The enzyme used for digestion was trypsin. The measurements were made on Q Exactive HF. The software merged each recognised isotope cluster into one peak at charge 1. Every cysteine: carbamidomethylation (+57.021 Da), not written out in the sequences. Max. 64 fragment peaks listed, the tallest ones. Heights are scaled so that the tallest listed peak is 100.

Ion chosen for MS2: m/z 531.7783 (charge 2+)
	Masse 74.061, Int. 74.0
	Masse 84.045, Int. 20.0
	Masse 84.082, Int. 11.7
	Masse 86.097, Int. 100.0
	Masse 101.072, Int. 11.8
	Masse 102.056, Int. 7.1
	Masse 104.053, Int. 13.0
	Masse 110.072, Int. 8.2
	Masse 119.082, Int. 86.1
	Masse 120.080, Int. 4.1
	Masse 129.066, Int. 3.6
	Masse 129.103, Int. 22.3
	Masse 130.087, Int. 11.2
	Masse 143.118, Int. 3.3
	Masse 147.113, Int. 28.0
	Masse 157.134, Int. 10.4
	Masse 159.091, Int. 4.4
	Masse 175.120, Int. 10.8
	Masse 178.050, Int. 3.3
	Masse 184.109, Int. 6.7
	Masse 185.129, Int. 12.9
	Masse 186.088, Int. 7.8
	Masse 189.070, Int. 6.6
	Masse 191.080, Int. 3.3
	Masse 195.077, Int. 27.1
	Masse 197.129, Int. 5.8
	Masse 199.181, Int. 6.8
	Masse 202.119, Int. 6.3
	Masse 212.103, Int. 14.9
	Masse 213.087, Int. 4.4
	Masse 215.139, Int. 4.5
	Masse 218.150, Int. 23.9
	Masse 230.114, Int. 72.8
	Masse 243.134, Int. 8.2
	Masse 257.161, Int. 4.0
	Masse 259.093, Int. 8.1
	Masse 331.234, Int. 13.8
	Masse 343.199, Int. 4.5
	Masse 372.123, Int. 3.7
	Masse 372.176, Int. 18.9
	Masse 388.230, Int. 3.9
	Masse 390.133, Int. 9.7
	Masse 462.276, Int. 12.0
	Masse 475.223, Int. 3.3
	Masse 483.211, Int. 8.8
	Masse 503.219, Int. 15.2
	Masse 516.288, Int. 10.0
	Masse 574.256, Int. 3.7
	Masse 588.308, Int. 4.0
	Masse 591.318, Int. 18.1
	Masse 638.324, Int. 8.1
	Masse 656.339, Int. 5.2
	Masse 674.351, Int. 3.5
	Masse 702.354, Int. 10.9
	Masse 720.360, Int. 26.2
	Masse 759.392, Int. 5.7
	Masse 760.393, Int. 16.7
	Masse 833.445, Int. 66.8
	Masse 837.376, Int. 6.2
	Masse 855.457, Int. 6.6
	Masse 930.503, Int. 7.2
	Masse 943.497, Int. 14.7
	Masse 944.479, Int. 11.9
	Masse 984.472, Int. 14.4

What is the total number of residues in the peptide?
Residues: 9.

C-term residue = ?
The residue is lysine (K).

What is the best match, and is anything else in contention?
TQLEEMLAK, 99%

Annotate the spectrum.
L/I immonium = 86.097, a1 = 74.061, b2 = 230.114, y7 = 833.445, y1 = 147.113, y6 = 720.360, y2 = 218.150, y1-18 = 129.103, E-18 immonium = 84.045, LEE internal = 372.176, y5 = 591.318, LEEM internal = 503.219, b2-18 = 212.103, y8-18 = 943.497, y3 = 331.234, M immonium = 104.053, LA internal = 185.129, y4 = 462.276, y8-17 = 944.479, Q immonium = 101.072, K-17 immonium = 84.082, y1-17 = 130.087, y6-18 = 702.354, LA-28 internal = 157.134, EEM internal = 390.133, LE internal = 243.134, EE internal = 259.093, E immonium = 102.056, a2 = 202.119, LE-28 internal = 215.139, b3 = 343.199, b2-17 = 213.087, EEM-18 internal = 372.123

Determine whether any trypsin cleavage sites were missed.
Zero.